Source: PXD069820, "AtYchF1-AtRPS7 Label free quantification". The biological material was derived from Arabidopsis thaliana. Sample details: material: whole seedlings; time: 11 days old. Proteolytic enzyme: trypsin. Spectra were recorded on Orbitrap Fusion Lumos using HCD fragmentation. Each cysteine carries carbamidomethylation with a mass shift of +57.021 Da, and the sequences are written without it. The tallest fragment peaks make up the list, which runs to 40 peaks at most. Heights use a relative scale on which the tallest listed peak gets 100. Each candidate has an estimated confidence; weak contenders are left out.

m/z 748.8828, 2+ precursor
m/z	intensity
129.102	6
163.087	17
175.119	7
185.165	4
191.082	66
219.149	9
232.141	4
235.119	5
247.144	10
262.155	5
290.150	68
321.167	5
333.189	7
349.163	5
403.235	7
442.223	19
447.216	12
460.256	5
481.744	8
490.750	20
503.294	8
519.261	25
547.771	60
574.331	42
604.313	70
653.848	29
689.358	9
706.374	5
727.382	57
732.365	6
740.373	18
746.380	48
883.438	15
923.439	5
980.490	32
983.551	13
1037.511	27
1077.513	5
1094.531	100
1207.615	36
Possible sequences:
#1 [Carbamyl]-FVIGGPHGDAGLTGR, 0.90
Modifications: carbamylation on the N-terminus
Formula: C65H101N21O20
Monoisotopic mass: 1495.7532 Da
Error: -1.4 ppm
Share of listed intensity explained: 86%
Backbone bonds with an ion: 13 of 14
Observed mass: 1495.751 Da
Stretches of unproven order: G11-L12
Peak annotations:
* 163.087 = a1
* 175.119 = y1
* 191.082 = b1
* 232.141 = y2
* 235.119 = internal PH
* 262.155 = a2
* 290.150 = b2
* 333.189 = y3
* 349.163 = internal GGPH
* 403.235 = b3
* 442.223 = y9^2+
* 460.256 = b4
* 481.744 = y10-H2O^2+
* 490.750 = y10^2+
* 503.294 = y5
* 519.261 = y11^2+
* 547.771 = y12^2+
* 574.331 = y6
* 604.313 = y13^2+
* 653.848 = y14^2+
* 689.358 = y7
* 740.373 = precursor-NH3^2+
* 746.380 = y8
* 883.438 = y9
* 923.439 = b9
* 980.490 = y10
* 1037.511 = y11
* 1077.513 = y12-NH3
* 1094.531 = y12
* 1207.615 = y13